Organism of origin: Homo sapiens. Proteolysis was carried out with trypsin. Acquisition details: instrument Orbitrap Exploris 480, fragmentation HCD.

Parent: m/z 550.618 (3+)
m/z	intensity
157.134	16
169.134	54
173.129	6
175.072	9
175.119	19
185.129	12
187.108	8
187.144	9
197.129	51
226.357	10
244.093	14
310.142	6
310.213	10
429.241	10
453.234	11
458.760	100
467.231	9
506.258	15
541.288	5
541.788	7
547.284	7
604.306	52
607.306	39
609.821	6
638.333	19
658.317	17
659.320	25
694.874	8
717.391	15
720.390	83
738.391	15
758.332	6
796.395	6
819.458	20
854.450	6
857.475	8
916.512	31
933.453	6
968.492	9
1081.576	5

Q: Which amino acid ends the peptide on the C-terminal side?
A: The residue is arginine (R).

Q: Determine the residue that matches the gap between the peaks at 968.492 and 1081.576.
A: The step is 113.084; leucine or isoleucine (L/I) has residue mass 113.084 and matches it.

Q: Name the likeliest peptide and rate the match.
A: SSSLGHLNHLGGSLDR (near certain)

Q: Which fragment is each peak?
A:
y6	604.306
y1	175.119
y12++	638.333
y7	717.391
y14++	738.391
b3-H2O	244.093
b2	175.072
y9	968.492
b9++	467.231
y13++	694.874
y5	547.284
b8	796.395
b9	933.453
y11++	609.821
y8	854.450
y10	1081.576
y10++	541.288

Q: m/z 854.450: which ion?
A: You are looking at y8 at m/z 854.450, which corresponds to the last 8 residues (HLGGSLDR), charge 1+.

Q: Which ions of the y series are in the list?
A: y1, y5, y6, y7, y8, y9, y10, y11, y12, y13 and y14.

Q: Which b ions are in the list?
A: b2, b8 and b9.

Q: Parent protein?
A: NEDD4-binding protein 3 (N4BP3, O15049), residues 209 to 224.